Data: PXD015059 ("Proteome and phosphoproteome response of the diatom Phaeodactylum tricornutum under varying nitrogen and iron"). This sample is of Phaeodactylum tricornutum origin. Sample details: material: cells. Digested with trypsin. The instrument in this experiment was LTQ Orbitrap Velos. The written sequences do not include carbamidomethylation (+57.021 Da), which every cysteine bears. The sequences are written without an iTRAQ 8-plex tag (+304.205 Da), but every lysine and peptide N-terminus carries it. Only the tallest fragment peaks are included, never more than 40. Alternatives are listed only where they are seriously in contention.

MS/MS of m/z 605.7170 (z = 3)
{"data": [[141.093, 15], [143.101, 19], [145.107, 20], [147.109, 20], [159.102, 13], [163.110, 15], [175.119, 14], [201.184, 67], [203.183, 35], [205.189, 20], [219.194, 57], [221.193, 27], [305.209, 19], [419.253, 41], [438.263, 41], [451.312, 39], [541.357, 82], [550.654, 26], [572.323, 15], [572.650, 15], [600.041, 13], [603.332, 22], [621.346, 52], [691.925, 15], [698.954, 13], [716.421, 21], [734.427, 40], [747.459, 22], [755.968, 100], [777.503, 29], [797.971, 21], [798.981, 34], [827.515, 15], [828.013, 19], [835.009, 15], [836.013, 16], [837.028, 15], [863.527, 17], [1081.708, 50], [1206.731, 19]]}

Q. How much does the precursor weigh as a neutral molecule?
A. Multiplying (m/z − 1.00728) by 3 gives a neutral mass of 1814.129 Da.

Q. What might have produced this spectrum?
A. {"NTTIPTKK": "95%"}

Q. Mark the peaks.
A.
305.209: tag ion
419.253: b1+
451.312: y1+
541.357: y4++
600.041: precursor-NH3+++
603.332: b3-H2O+
621.346: b3+
698.954: y7++
716.421: b4-H2O+
734.427: b4+
1081.708: y4+

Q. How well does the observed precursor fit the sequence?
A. Calc. m/z 605.7204, error -5.6 ppm.